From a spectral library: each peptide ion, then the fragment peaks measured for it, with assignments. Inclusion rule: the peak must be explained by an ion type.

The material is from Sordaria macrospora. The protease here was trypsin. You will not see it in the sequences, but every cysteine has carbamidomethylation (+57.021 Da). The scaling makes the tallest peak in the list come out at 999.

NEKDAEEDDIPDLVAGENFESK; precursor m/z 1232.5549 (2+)
- "216.098","24" = a2
- "234.145","72" = y2
- "244.093","44" = b2
- "244.129","18" = int. KD
- "345.177","37" = y3-H2O
- "355.163","26" = b3-NH3
- "363.188","29" = y3
- "372.190","23" = b3
- "425.240","24" = int. PDLV
- "444.209","31" = int. EKDA
- "469.205","20" = b4-H2O
- "470.188","34" = b4-NH3
- "487.214","132" = b4
- "510.255","51" = y4
- "558.251","75" = b5
- "624.300","131" = y5
- "687.294","74" = b6
- "753.336","40" = y6
- "810.361","277" = y7
- "816.329","47" = b7
- "864.382","20" = y8-NH3
- "881.397","461" = y8
- "931.367","91" = b8
- "980.467","180" = y9
- "1028.381","42" = b9-H2O
- "1029.373","52" = b9-NH3
- "1046.393","235" = b9
- "1093.548","179" = y10
- "1131.483","63" = a10
- "1141.458","59" = b10-H2O
- "1159.476","355" = b10
- "1208.586","55" = y11
- "1287.611","61" = y12-H2O
- "1305.630","999" = y12
- "1371.556","35" = b12
- "1372.549","45" = b12 13C
- "1418.722","97" = y13
- "1419.716","133" = y13 13C
- "1484.631","22" = b13
- "1485.623","31" = b13 13C
- "1533.744","104" = y14
- "1583.708","72" = b14
- "1648.763","73" = y15
- "1760.788","23" = y16-NH3
- "1777.809","71" = y16
- "1840.808","21" = b17
- "1906.843","56" = y17
- "1977.905","64" = y18
- "2092.933","73" = y19
Chance of being right: 99%

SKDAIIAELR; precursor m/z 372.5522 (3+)
- "84.045","14" = imm(E-H2O)
- "84.081","185" = imm(K-NH3)
- "86.097","999" = imm(L/I)
- "102.055","21" = imm(E)
- "157.134","34" = int. AI-CO
- "158.093","35" = y1-NH3
- "173.092","25" = int. AE-CO
- "175.119","157" = y1
- "185.128","30" = int. AI
- "201.087","52" = int. AE
- "216.134","59" = b2
- "271.176","60" = y2-NH3
- "288.203","381" = y2
- "300.155","65" = int. DAI
- "313.150","33" = b3-H2O
- "331.161","77" = b3
- "384.187","16" = b4-H2O
- "402.199","158" = b4
- "417.245","215" = y3
- "428.250","44" = int. KDAI
- "470.268","21" = y4-H2O
- "487.286","185" = a5
- "488.282","768" = y4
- "497.269","35" = b5-H2O
- "515.283","240" = b5
- "601.366","195" = y5
- "628.367","24" = b6
Chance of being right: 99%